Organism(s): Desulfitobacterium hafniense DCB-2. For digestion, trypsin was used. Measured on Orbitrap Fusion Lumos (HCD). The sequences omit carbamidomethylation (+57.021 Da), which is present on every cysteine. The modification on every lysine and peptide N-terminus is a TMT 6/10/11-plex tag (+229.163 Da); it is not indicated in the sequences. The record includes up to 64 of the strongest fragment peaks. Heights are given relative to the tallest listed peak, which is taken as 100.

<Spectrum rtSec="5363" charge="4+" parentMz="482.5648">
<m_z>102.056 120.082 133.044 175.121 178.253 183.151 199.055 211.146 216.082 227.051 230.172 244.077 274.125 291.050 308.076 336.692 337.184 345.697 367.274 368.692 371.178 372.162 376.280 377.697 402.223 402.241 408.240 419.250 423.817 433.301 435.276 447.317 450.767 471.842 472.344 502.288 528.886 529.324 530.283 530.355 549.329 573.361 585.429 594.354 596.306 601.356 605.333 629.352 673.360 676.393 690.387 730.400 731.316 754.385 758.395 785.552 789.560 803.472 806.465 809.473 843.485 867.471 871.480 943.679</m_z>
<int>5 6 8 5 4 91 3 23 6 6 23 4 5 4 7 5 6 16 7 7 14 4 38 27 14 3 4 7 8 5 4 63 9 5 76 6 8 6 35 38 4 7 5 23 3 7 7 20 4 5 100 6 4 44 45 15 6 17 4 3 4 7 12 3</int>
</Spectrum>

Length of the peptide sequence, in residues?
11 residues.

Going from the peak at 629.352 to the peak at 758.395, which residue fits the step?
That is a gap of 129.043, so it matches glutamate (E) (residue mass 129.043).

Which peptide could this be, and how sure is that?
GDQVELLPIKK
Confidence: 99%

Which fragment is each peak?
E immonium 102.056, whole tag 230.172, y2++ 367.274, y1 376.280, b2 402.223, y3++ 423.817, y4++ 472.344, a3 502.288, y5++ 528.886, b3 530.283, y6++ 585.429, a4 601.356, b4 629.352, a5 730.400, b5 758.395, a6 843.485, b6 871.480, y4 943.679

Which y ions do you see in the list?
y1, y2, y3, y4, y5 and y6.